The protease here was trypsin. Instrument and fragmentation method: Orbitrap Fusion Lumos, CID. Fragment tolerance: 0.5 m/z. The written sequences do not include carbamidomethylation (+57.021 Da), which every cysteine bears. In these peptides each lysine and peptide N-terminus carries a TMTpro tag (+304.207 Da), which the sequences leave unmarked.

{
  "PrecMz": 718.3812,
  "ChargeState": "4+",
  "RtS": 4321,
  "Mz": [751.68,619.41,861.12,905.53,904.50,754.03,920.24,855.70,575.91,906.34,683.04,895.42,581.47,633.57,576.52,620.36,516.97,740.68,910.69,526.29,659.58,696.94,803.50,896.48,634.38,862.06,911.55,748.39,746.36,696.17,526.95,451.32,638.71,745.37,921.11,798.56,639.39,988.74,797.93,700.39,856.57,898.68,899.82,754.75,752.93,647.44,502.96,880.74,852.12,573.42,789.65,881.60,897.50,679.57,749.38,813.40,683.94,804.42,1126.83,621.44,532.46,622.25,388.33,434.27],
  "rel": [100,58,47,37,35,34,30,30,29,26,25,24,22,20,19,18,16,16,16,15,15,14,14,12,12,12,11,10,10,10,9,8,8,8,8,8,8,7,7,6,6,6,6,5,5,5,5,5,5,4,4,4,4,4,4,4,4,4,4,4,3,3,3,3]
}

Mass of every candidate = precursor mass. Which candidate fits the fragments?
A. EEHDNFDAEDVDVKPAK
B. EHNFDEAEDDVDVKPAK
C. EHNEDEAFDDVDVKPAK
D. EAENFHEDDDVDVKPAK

Option D.

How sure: very strong
Fragment matches:
451.32,y1
619.41,y3
575.91,y5 2+
633.57,y6 2+
683.04,y7 2+
740.68,y8 2+
797.93,y9 2+
855.70,y10 2+
920.24,y11 2+
988.74,y12 2+
659.58,y12 3+
748.39,b4
895.42,b5
516.97,b6 2+
581.47,b7 2+
638.71,b8 2+
696.17,b9 2+
754.03,b10 2+
803.50,b11 2+
861.12,b12 2+
910.69,b13 2+
1126.83,b14 2+
751.68,b14 3+
620.36,y3 iso1
749.38,b4 iso1
896.48,b5 iso1